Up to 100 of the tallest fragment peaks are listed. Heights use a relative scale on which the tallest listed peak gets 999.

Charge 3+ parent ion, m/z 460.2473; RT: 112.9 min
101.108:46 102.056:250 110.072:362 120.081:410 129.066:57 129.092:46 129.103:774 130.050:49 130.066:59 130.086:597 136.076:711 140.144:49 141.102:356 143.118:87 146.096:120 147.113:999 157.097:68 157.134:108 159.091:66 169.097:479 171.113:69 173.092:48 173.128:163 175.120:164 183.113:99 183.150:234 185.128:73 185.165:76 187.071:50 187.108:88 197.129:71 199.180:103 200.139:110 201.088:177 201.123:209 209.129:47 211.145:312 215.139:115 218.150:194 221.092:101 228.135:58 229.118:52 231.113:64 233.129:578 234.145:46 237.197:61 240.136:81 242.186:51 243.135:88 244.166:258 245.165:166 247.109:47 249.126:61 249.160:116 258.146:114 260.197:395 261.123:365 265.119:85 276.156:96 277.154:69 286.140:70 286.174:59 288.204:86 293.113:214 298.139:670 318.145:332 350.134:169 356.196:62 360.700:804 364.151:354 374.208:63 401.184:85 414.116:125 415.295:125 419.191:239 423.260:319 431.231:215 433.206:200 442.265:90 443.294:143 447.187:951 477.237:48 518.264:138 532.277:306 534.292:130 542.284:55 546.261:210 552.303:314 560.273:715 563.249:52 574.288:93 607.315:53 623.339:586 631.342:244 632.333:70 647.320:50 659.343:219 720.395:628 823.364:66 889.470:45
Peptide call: IPYGEVPAEYLK
ID confidence: very strong
Modifications: none
Elemental formula: C66H99N13O19
Monoisotopic mass: 1377.7180 Da
Error: +1.5 ppm
Share of listed intensity explained: 57%
Source protein: ATP synthase subunit d, mitochondrial (atp-5, Q17763)
Protein positions: 82-93
Protein's organism: Caenorhabditis elegans
Order taken from the database: I1-P2
Marked peaks: imm. K 101.108, imm. E 102.056, y1-H2O 129.103, y1-NH3 130.086, imm. Y 136.076, y1 147.113, a2 183.150, b2 211.145, y2-H2O 242.186, y2 260.197, int GEV 286.140, int PAE 298.139, int PYG 318.145, int YGE 350.134, b3-H2O 356.196, y6²⁺ 360.700, int AEY 364.151, b3 374.208, y3 423.260, b4 431.231, int PYGE 447.187, int AEYL 477.237, a5 532.277, y4-H2O 534.292, y4 552.303, b5 560.273, int PAEYL 574.288, y5 623.339, a6 631.342, b6 659.343, y6 720.395

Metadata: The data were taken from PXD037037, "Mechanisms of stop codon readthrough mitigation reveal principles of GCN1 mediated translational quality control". Species listed for the study: Caenorhabditis elegans and Homo sapiens. The protease used was trypsin. Acquisition: HCD on Q Exactive HF.